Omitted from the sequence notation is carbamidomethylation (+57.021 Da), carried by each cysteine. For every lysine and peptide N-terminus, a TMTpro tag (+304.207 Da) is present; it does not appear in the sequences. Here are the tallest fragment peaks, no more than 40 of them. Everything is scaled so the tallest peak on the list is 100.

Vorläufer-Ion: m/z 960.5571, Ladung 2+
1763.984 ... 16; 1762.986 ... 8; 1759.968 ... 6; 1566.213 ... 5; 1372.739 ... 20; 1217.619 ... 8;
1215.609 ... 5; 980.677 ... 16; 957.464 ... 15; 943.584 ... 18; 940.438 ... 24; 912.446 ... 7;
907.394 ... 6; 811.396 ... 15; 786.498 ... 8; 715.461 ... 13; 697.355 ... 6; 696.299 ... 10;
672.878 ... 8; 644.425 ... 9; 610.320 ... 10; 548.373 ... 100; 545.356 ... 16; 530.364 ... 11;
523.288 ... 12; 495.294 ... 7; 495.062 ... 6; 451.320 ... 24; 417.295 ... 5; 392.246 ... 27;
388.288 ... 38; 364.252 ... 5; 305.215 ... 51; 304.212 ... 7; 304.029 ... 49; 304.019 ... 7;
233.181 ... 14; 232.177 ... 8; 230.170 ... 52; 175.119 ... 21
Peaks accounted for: y1 451.320, y2 548.373, y3 980.677, b1 392.246, b2 523.288, b3 610.320, b4 697.355, b5 811.396, b6 940.438, b7 1372.739, y2-H2O 530.364, a1 364.252, a2 495.294, a6 912.446, whole tag 305.215
Likeliest peptide: SMSSNEKPK [99%]
Molecular formula: C64[13C]21H145N15[15N]6O25S | Calculated mass: 1919.0968 Da | Precursor error: +1.5 ppm | Cleavages seen: 8 of 8 | Measured neutral mass: 1919.100 Da

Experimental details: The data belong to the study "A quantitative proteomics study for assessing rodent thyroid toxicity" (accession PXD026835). Organism of origin: Rattus norvegicus. Recorded for this sample: strain: Wistar (RjHan:WI), male; material: liver; fraction: 1. Digestion protease: trypsin. MS2 spectra: HCD, acquired on Q Exactive HF.